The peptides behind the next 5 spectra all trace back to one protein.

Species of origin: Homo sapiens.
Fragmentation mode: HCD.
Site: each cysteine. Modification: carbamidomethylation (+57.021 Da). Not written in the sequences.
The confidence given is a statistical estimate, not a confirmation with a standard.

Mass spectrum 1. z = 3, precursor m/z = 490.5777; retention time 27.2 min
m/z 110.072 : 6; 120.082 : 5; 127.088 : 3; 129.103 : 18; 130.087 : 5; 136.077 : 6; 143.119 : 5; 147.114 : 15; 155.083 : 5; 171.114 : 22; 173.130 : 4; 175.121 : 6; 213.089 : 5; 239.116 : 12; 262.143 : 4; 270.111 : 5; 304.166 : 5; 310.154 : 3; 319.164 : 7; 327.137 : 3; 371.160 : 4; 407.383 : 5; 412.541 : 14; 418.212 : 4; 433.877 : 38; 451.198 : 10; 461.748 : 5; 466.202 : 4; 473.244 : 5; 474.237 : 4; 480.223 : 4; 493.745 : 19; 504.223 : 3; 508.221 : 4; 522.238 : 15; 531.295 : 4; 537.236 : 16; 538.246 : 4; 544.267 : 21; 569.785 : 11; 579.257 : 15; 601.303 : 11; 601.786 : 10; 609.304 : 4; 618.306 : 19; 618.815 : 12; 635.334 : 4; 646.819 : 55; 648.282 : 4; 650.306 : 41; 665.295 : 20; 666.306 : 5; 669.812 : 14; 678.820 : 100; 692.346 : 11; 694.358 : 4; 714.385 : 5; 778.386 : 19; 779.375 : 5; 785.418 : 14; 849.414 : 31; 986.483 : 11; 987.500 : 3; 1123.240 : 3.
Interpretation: IGPDTHAIQAM[+15.9949]GDK
Confidence: 99%
Peak identities:
m/z 110.072 : 6 = H immonium; 120.082 : 5 = unassigned; 127.088 : 3 = int GP-CO; 129.103 : 18 = y1-H2O; 130.087 : 5 = y1-NH3; 136.077 : 6 = unassigned; 143.119 : 5 = a2; 147.114 : 15 = y1; 155.083 : 5 = int GP; 171.114 : 22 = b2; 173.130 : 4 = unassigned; 175.121 : 6 = unassigned; 213.089 : 5 = int PD; 239.116 : 12 = int TH; 262.143 : 4 = y2; 270.111 : 5 = int GPD; 304.166 : 5 = unassigned; 310.154 : 3 = int THA; 319.164 : 7 = y3; 327.137 : 3 = unassigned; 371.160 : 4 = int GPDT; 407.383 : 5 = unassigned; 412.541 : 14 = unassigned; 418.212 : 4 = unassigned; 433.877 : 38 = y12+++; 451.198 : 10 = int PDTH; 461.748 : 5 = y9-CH4SO++; 466.202 : 4 = y4; 473.244 : 5 = unassigned; 474.237 : 4 = unassigned; 480.223 : 4 = unassigned; 493.745 : 19 = y9++; 504.223 : 3 = unassigned; 508.221 : 4 = unassigned; 522.238 : 15 = int PDTHA; 531.295 : 4 = unassigned; 537.236 : 16 = y5; 538.246 : 4 = unassigned; 544.267 : 21 = y10++; 569.785 : 11 = y11-CH4SO++; 579.257 : 15 = unassigned; 601.303 : 11 = y6-CH4SO; 601.786 : 10 = y11++; 609.304 : 4 = unassigned; 618.306 : 19 = y12-CH4SO++; 618.815 : 12 = unassigned; 635.334 : 4 = unassigned; 646.819 : 55 = y13-CH4SO++; 648.282 : 4 = y6-NH3; 650.306 : 41 = y12++; 665.295 : 20 = y6; 666.306 : 5 = unassigned; 669.812 : 14 = y13-H2O++; 678.820 : 100 = y13++; 692.346 : 11 = b7; 694.358 : 4 = unassigned; 714.385 : 5 = y7-CH4SO; 778.386 : 19 = y7; 779.375 : 5 = unassigned; 785.418 : 14 = y8-CH4SO; 849.414 : 31 = y8; 986.483 : 11 = y9; 987.500 : 3 = b10-NH3; 1123.240 : 3 = unassigned.

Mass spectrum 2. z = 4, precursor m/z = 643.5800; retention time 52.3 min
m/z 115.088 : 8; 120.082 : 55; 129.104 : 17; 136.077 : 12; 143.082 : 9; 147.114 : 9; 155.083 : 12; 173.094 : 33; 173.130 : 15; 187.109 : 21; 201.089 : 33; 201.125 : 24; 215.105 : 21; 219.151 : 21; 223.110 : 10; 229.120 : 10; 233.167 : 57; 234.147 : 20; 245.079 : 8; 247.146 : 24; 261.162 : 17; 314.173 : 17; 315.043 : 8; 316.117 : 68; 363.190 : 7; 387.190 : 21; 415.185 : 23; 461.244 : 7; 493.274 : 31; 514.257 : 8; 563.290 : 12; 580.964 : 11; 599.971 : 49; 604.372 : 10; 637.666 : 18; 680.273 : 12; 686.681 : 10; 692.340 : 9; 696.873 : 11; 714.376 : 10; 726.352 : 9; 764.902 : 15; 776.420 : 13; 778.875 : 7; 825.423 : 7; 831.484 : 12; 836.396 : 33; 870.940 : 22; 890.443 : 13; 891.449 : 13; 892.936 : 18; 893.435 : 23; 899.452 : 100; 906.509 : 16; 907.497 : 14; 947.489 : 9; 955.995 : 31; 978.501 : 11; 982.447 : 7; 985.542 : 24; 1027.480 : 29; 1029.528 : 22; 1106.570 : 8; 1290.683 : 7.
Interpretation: AEDVVFIGPDTHAIQAMGDKIESK
Confidence: 99%
Peak identities:
m/z 115.088 : 8 = unassigned; 120.082 : 55 = F immonium; 129.104 : 17 = y1-H2O; 136.077 : 12 = unassigned; 143.082 : 9 = unassigned; 147.114 : 9 = y1; 155.083 : 12 = int GP; 173.094 : 33 = a2; 173.130 : 15 = unassigned; 187.109 : 21 = int DV-CO; 201.089 : 33 = b2; 201.125 : 24 = unassigned; 215.105 : 21 = int DV; 219.151 : 21 = int VF-CO; 223.110 : 10 = unassigned; 229.120 : 10 = unassigned; 233.167 : 57 = int FI-CO; 234.147 : 20 = y2; 245.079 : 8 = int ED; 247.146 : 24 = int VF; 261.162 : 17 = int FI; 314.173 : 17 = int DVV; 315.043 : 8 = unassigned; 316.117 : 68 = b3; 363.190 : 7 = y3; 387.190 : 21 = a4; 415.185 : 23 = b4; 461.244 : 7 = int DVVF; 493.274 : 31 = unassigned; 514.257 : 8 = b5; 563.290 : 12 = unassigned; 580.964 : 11 = y16+++; 599.971 : 49 = y17+++; 604.372 : 10 = y5; 637.666 : 18 = y18+++; 680.273 : 12 = unassigned; 686.681 : 10 = unassigned; 692.340 : 9 = unassigned; 696.873 : 11 = unassigned; 714.376 : 10 = y13++; 726.352 : 9 = unassigned; 764.902 : 15 = y14++; 776.420 : 13 = y7; 778.875 : 7 = unassigned; 825.423 : 7 = unassigned; 831.484 : 12 = unassigned; 836.396 : 33 = unassigned; 870.940 : 22 = y16++; 890.443 : 13 = y8-NH3; 891.449 : 13 = y8-NH3 isotope; 892.936 : 18 = unassigned; 893.435 : 23 = unassigned; 899.452 : 100 = y17++; 906.509 : 16 = unassigned; 907.497 : 14 = unassigned; 947.489 : 9 = y18-NH3++; 955.995 : 31 = y18++; 978.501 : 11 = y9; 982.447 : 7 = unassigned; 985.542 : 24 = unassigned; 1027.480 : 29 = unassigned; 1029.528 : 22 = y19++; 1106.570 : 8 = y10; 1290.683 : 7 = y12.

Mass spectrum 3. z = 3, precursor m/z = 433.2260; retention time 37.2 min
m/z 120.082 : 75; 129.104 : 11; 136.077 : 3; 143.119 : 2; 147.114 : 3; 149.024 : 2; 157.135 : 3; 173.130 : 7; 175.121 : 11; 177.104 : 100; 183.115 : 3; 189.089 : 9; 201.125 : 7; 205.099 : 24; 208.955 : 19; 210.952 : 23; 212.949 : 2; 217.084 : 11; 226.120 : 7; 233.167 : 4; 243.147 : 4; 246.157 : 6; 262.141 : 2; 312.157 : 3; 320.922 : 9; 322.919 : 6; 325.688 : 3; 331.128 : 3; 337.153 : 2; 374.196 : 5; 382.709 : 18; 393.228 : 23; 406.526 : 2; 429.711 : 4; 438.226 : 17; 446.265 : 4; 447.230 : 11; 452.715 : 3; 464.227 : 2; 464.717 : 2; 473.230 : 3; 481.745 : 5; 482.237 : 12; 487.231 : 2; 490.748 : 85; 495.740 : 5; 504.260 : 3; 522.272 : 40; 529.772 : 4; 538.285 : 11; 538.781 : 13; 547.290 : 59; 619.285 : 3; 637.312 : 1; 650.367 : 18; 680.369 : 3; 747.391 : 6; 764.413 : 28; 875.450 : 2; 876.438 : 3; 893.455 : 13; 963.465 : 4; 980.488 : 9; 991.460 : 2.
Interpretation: GFLSENKEFAR
Confidence: 99%
Peak identities:
m/z 120.082 : 75 = F immonium; 129.104 : 11 = unassigned; 136.077 : 3 = unassigned; 143.119 : 2 = unassigned; 147.114 : 3 = unassigned; 149.024 : 2 = unassigned; 157.135 : 3 = unassigned; 173.130 : 7 = int LS-CO; 175.121 : 11 = y1; 177.104 : 100 = a2; 183.115 : 3 = int LS-H2O; 189.089 : 9 = int SE-CO; 201.125 : 7 = int LS; 205.099 : 24 = b2; 208.955 : 19 = unassigned; 210.952 : 23 = unassigned; 212.949 : 2 = unassigned; 217.084 : 11 = int SE; 226.120 : 7 = unassigned; 233.167 : 4 = unassigned; 243.147 : 4 = int NK; 246.157 : 6 = y2; 262.141 : 2 = unassigned; 312.157 : 3 = unassigned; 320.922 : 9 = unassigned; 322.919 : 6 = unassigned; 325.688 : 3 = y5++; 331.128 : 3 = int SEN; 337.153 : 2 = unassigned; 374.196 : 5 = y6-NH3++; 382.709 : 18 = y6++; 393.228 : 23 = y3; 406.526 : 2 = unassigned; 429.711 : 4 = unassigned; 438.226 : 17 = y7-H2O++; 446.265 : 4 = unassigned; 447.230 : 11 = y7++; 452.715 : 3 = unassigned; 464.227 : 2 = unassigned; 464.717 : 2 = unassigned; 473.230 : 3 = unassigned; 481.745 : 5 = y8-H2O++; 482.237 : 12 = y8-NH3++; 487.231 : 2 = unassigned; 490.748 : 85 = y8++; 495.740 : 5 = unassigned; 504.260 : 3 = y4-H2O; 522.272 : 40 = y4; 529.772 : 4 = unassigned; 538.285 : 11 = y9-H2O++; 538.781 : 13 = y9-NH3++; 547.290 : 59 = y9++; 619.285 : 3 = unassigned; 637.312 : 1 = unassigned; 650.367 : 18 = y5; 680.369 : 3 = unassigned; 747.391 : 6 = y6-NH3; 764.413 : 28 = y6; 875.450 : 2 = y7-H2O; 876.438 : 3 = unassigned; 893.455 : 13 = y7; 963.465 : 4 = y8-NH3; 980.488 : 9 = y8; 991.460 : 2 = unassigned.

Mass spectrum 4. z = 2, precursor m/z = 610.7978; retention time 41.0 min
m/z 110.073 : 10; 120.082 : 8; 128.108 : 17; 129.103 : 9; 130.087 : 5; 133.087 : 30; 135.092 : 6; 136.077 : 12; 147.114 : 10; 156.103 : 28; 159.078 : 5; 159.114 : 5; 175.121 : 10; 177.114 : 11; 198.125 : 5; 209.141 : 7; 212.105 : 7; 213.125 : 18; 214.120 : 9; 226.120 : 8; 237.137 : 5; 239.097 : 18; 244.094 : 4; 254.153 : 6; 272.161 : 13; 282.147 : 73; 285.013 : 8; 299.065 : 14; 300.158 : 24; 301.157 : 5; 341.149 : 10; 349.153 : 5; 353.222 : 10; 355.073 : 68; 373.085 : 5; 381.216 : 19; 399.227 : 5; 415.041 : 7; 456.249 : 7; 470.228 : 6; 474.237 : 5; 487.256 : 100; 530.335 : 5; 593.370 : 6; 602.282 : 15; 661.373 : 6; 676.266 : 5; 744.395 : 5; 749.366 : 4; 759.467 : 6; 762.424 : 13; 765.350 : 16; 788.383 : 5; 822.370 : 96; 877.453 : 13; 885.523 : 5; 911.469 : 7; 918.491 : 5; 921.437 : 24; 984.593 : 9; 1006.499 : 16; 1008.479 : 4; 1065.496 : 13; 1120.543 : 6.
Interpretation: [+42.0106]-LGSVGYDPNEK
Confidence: 99%
Peak identities:
m/z 110.073 : 10 = unassigned; 120.082 : 8 = unassigned; 128.108 : 17 = a1; 129.103 : 9 = y1-H2O; 130.087 : 5 = y1-NH3; 133.087 : 30 = unassigned; 135.092 : 6 = unassigned; 136.077 : 12 = Y immonium; 147.114 : 10 = y1; 156.103 : 28 = b1; 159.078 : 5 = unassigned; 159.114 : 5 = unassigned; 175.121 : 10 = unassigned; 177.114 : 11 = unassigned; 198.125 : 5 = unassigned; 209.141 : 7 = unassigned; 212.105 : 7 = int PN; 213.125 : 18 = b2; 214.120 : 9 = unassigned; 226.120 : 8 = unassigned; 237.137 : 5 = unassigned; 239.097 : 18 = unassigned; 244.094 : 4 = int NE; 254.153 : 6 = unassigned; 272.161 : 13 = a3; 282.147 : 73 = b3-H2O; 285.013 : 8 = unassigned; 299.065 : 14 = unassigned; 300.158 : 24 = b3; 301.157 : 5 = unassigned; 341.149 : 10 = int PNE; 349.153 : 5 = unassigned; 353.222 : 10 = unassigned; 355.073 : 68 = unassigned; 373.085 : 5 = unassigned; 381.216 : 19 = b4-H2O; 399.227 : 5 = b4; 415.041 : 7 = unassigned; 456.249 : 7 = b5; 470.228 : 6 = y4-NH3; 474.237 : 5 = unassigned; 487.256 : 100 = y4; 530.335 : 5 = unassigned; 593.370 : 6 = unassigned; 602.282 : 15 = y5; 661.373 : 6 = unassigned; 676.266 : 5 = unassigned; 744.395 : 5 = unassigned; 749.366 : 4 = unassigned; 759.467 : 6 = unassigned; 762.424 : 13 = unassigned; 765.350 : 16 = y6; 788.383 : 5 = unassigned; 822.370 : 96 = y7; 877.453 : 13 = unassigned; 885.523 : 5 = unassigned; 911.469 : 7 = unassigned; 918.491 : 5 = unassigned; 921.437 : 24 = y8; 984.593 : 9 = unassigned; 1006.499 : 16 = unassigned; 1008.479 : 4 = y9; 1065.496 : 13 = y10; 1120.543 : 6 = unassigned.

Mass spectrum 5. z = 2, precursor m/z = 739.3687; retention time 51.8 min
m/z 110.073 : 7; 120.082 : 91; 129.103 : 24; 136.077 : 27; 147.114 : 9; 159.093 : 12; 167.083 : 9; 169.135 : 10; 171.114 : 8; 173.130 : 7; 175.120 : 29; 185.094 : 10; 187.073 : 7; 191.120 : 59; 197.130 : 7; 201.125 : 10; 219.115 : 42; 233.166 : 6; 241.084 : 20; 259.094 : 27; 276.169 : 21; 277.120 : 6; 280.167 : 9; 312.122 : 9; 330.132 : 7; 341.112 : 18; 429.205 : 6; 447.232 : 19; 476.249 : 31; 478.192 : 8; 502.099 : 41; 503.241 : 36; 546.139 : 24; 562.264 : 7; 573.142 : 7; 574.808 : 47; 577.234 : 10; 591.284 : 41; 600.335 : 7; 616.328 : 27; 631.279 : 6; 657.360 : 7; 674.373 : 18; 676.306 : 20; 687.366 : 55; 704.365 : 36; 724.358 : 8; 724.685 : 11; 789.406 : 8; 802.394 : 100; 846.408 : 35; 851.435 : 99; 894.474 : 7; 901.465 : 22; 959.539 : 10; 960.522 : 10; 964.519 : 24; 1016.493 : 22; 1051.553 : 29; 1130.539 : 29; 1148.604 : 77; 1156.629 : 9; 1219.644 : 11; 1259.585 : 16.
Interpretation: EEAPSIFLDAETR
Confidence: 99%
Peak identities:
m/z 110.073 : 7 = unassigned; 120.082 : 91 = F immonium; 129.103 : 24 = unassigned; 136.077 : 27 = unassigned; 147.114 : 9 = unassigned; 159.093 : 12 = unassigned; 167.083 : 9 = int PS-H2O; 169.135 : 10 = unassigned; 171.114 : 8 = unassigned; 173.130 : 7 = int SI-CO; 175.120 : 29 = y1; 185.094 : 10 = int PS; 187.073 : 7 = int DA; 191.120 : 59 = unassigned; 197.130 : 7 = unassigned; 201.125 : 10 = int SI; 219.115 : 42 = unassigned; 233.166 : 6 = unassigned; 241.084 : 20 = b2-H2O; 259.094 : 27 = b2; 276.169 : 21 = y2; 277.120 : 6 = unassigned; 280.167 : 9 = unassigned; 312.122 : 9 = b3-H2O; 330.132 : 7 = b3; 341.112 : 18 = unassigned; 429.205 : 6 = int LDAE; 447.232 : 19 = unassigned; 476.249 : 31 = y4; 478.192 : 8 = unassigned; 502.099 : 41 = unassigned; 503.241 : 36 = unassigned; 546.139 : 24 = unassigned; 562.264 : 7 = unassigned; 573.142 : 7 = unassigned; 574.808 : 47 = y10++; 577.234 : 10 = unassigned; 591.284 : 41 = y5; 600.335 : 7 = unassigned; 616.328 : 27 = unassigned; 631.279 : 6 = unassigned; 657.360 : 7 = unassigned; 674.373 : 18 = unassigned; 676.306 : 20 = unassigned; 687.366 : 55 = unassigned; 704.365 : 36 = y6; 724.358 : 8 = unassigned; 724.685 : 11 = unassigned; 789.406 : 8 = unassigned; 802.394 : 100 = unassigned; 846.408 : 35 = unassigned; 851.435 : 99 = y7; 894.474 : 7 = unassigned; 901.465 : 22 = unassigned; 959.539 : 10 = unassigned; 960.522 : 10 = unassigned; 964.519 : 24 = y8; 1016.493 : 22 = unassigned; 1051.553 : 29 = y9; 1130.539 : 29 = unassigned; 1148.604 : 77 = y10; 1156.629 : 9 = unassigned; 1219.644 : 11 = y11; 1259.585 : 16 = unassigned.

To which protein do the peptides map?
Propionyl-CoA carboxylase alpha chain, mitochondrial (PCCA, P05165).

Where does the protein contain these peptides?
LGSVGYDPNEK (51-61), GFLSENKEFAR (144-154), AEDVVFIGPDTHAIQAMGDKIESK (158-181), IGPDTHAIQAMGDK (164-177), EEAPSIFLDAETR (301-313).

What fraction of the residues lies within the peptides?
covered=59; length=728 residues; coverage=8%